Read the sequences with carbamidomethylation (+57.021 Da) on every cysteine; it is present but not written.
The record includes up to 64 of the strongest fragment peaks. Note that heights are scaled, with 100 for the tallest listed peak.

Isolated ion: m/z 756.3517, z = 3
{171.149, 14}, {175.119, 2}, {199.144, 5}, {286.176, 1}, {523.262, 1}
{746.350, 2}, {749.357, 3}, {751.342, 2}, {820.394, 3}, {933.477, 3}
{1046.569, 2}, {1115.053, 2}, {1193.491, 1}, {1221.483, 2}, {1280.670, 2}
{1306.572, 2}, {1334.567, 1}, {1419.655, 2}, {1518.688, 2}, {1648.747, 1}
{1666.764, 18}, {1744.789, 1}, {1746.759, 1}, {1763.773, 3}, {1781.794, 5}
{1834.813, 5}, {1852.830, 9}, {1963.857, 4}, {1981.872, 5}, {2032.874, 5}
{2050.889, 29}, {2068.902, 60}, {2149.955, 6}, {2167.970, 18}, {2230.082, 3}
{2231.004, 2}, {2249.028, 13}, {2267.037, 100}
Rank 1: VVSEADGYQPHLIAPEQGYR with a calcium ion in place of two protons (+37.947 Da); the site is not settled [90%]
Protein's organism: Arabidopsis thaliana
Annotation:
parent: 2267.037
y18: 2068.902
y18-H2O: 2050.889
y19: 2167.970
a2: 171.149
y16: 1852.830
y19-H2O: 2149.955
y15: 1781.794
b2: 199.144
y17: 1981.872
y16-H2O: 1834.813
y17-H2O: 1963.857
y7: 820.394
y8: 933.477
y15-H2O: 1763.773
y6: 749.357
a12: 1306.572
b11: 1221.483
y11: 1280.670
y9: 1046.569
y1: 175.119
b14: 1518.688
b14-NH3^2+: 751.342
y4: 523.262
b16: 1744.789
a11: 1193.491
b12: 1334.567
b3: 286.176

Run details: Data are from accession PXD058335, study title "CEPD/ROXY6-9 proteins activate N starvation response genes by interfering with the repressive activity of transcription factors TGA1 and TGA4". The sample was prepared from Arabidopsis thaliana. Sample details: strain: Col-0; material: root; treatment: biotin 150 µM, 1 h; extract: streptavidin pull-down of biotinylated proteins. Protease for the digest: trypsin. Data acquired on Q Exactive HF. Multiply charged fragments may be listed at their singly charged m/z, since the data were charge-deconvoluted.